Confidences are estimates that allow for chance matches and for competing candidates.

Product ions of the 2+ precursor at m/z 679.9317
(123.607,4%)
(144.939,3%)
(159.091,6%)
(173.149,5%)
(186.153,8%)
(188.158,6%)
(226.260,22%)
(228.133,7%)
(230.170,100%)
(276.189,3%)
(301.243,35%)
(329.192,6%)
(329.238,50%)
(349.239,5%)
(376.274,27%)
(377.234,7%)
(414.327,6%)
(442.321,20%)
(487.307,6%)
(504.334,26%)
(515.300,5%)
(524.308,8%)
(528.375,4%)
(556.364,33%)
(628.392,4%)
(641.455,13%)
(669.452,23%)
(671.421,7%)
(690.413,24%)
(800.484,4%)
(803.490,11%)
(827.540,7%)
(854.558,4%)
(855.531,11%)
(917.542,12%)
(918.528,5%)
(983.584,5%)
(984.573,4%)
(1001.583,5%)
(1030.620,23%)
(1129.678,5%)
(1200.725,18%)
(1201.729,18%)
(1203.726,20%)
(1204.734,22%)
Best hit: (tmt)-VLNLWQK(tmt)
ID confidence: 99%
Mods: a TMT 6/10/11-plex tag on the N-terminus and a TMT 6/10/11-plex tag on K7 | Molecular formula: C59[13C]8H109N13[15N]2O14 | Theoretical neutral mass: 1357.8488 Da | Matched intensity: 69% | Bond coverage: 6 of 6 | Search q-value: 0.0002 | Stretches of unproven order: none
Identified fragments:
(123.607,4%) (unassigned)
(144.939,3%) (unassigned)
(159.091,6%) (W immonium)
(173.149,5%) (unassigned)
(186.153,8%) (unassigned)
(188.158,6%) (unassigned)
(226.260,22%) (unassigned)
(228.133,7%) (LN internal)
(230.170,100%) (intact tag)
(276.189,3%) (unassigned)
(301.243,35%) (a1)
(329.192,6%) (unassigned)
(329.238,50%) (b1)
(349.239,5%) (unassigned)
(376.274,27%) (y1)
(377.234,7%) (unassigned)
(414.327,6%) (a2)
(442.321,20%) (b2)
(487.307,6%) (y2-NH3)
(504.334,26%) (y2)
(515.300,5%) (unassigned)
(524.308,8%) (unassigned)
(528.375,4%) (a3)
(556.364,33%) (b3)
(628.392,4%) (unassigned)
(641.455,13%) (a4)
(669.452,23%) (b4)
(671.421,7%) (parent-NH3(2+))
(690.413,24%) (y3)
(800.484,4%) (unassigned)
(803.490,11%) (y4)
(827.540,7%) (unassigned)
(854.558,4%) (unassigned)
(855.531,11%) (b5)
(917.542,12%) (y5)
(918.528,5%) (unassigned)
(983.584,5%) (b6)
(984.573,4%) (unassigned)
(1001.583,5%) (unassigned)
(1030.620,23%) (y6)
(1129.678,5%) (unassigned)
(1200.725,18%) (unassigned)
(1201.729,18%) (unassigned)
(1203.726,20%) (unassigned)
(1204.734,22%) (unassigned)

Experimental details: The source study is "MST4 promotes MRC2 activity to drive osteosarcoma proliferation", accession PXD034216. Biological source: Homo sapiens. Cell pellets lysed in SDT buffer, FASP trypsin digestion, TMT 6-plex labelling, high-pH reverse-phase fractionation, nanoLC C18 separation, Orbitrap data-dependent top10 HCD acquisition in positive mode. Protease: trypsin. Tandem mass spectra were obtained on Orbitrap Fusion by means of HCD fragmentation.